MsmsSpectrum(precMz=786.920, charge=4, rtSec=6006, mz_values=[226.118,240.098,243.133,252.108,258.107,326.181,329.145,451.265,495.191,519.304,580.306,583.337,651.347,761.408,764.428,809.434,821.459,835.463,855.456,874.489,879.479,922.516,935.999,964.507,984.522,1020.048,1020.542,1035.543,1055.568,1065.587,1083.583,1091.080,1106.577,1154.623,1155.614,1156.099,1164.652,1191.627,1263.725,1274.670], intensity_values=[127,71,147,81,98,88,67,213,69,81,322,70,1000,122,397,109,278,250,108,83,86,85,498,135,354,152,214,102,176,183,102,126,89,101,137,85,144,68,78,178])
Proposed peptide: LEVIERDPLVVLDGAHNPAAAEALAEYLR 99%
Elemental formula: C140H226N38O44; Calculated mass: 3143.6615 Da; Intensity explained: 75%; Backbone bonds with an ion: 15 of 28; Protein match: Dihydrofolate synthase/folylpolyglutamate synthase (folC, A0A0K2GAG2); Residues: 292-320; Taxon: Nitrospira moscoviensis; Order not fixed by the main ion series: L1-E2, V3-D7, P8-L9, L12-N17, Y27-R29
Interpreted peaks: 243.133 = b2, 252.108 = HN internal, 326.181 = y5^2, 451.265 = y3, 580.306 = y4, 651.347 = y5, 764.428 = y6, 835.463 = y7, 855.456 = b7, 935.999 = b17^2, 964.507 = y8, 984.522 = b18^2, 1020.048 = b19^2, 1020.542 = b19^2 isotope, 1035.543 = y9, 1055.568 = b20^2, 1065.587 = b9, 1091.080 = b21^2, 1106.577 = y10, 1155.614 = b22^2, 1164.652 = b10, 1263.725 = b11, 1274.670 = y12

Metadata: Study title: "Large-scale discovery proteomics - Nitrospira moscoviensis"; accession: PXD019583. Organism(s): Nitrospira moscoviensis. The sample: run type: fraction series; strain: M-1; genome: NZ_CP011801.1; material: cells; medium: NOB mineral salts medium with nitrite; setting: membrane bioreactor, steady state; extract: soluble protein fraction, high pH reversed-phase fractionated; fraction: high pH fraction 6. Cleaved with trypsin. Mass spectrometer: Q Exactive.